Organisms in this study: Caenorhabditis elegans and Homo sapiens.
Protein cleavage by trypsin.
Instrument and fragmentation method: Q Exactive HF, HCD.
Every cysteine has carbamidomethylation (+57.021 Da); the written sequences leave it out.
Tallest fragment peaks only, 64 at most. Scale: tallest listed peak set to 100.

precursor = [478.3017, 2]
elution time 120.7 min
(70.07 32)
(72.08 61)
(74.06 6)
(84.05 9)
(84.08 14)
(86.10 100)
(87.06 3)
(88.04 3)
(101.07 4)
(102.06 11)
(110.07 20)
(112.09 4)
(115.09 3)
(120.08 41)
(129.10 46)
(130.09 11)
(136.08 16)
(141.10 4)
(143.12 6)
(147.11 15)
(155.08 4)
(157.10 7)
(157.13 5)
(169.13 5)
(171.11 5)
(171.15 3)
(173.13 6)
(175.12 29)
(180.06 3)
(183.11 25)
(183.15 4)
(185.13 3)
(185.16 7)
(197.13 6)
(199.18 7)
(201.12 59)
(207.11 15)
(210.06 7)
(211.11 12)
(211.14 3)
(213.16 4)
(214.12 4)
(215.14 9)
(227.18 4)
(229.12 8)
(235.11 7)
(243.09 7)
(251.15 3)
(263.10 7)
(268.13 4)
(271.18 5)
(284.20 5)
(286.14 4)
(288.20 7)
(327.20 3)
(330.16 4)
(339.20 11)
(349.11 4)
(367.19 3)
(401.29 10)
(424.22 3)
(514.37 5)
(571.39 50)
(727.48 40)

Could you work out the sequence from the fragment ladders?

The precursor at m/z 478.3017, charge 2+, has a neutral mass of 954.589 Da.

The y series is read from the C-terminus and starts from water plus a proton (19.018):
y1 175.12: +156.10 = R
y2 288.20: +113.08 = L/I
y3 401.29: +113.09 = L/I
y4 514.37: +113.08 = L/I
y5 571.39: +57.02 = G
y(n) 727.48: +156.09 = a mass that would fit R, or G + V
Interval from the last y ion to the full peptide (MH+): 228.12 = a mass that would fit D + L/I, or E + V

Starting from a proton (1.007), the b series reads from the N-terminus:
b2 229.12: +228.11 = a mass that would fit D + L/I, or E + V, or M + P
b3 286.14: +57.02 = G

The complement of y 571.39 lies 99.07 from b 286.14: V

Combined: <228.11>GVGLLLR. These steps give only the mass of each gap. Any L could be I.

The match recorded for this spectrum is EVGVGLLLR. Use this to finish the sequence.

- EV: calculated 228.111, observed 228.11
Total: 954.586 Da calculated, 954.589 Da from the precursor.

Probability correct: 99%
Explained peaks: 72.08 = Imm-V, 84.05 = Imm-E-H2O, 86.10 = Imm-L/I, 102.06 = a1, 112.09 = Imm-R-NH3, 129.10 = int(VG-CO), 143.12 = int(GL-CO), 157.10 = int(VG), 171.11 = int(GL), 175.12 = y1, 199.18 = int(LL-CO), 201.12 = a2, 211.11 = b2-H2O, 214.12 = int(GVG), 227.18 = int(LL), 229.12 = b2, 268.13 = b3-H2O, 271.18 = y2-NH3, 284.20 = int(GLL), 286.14 = b3, 288.20 = y2, 327.20 = int(GVGL), 367.19 = b4-H2O, 401.29 = y3, 424.22 = b5-H2O, 514.37 = y4, 571.39 = y5, 727.48 = y7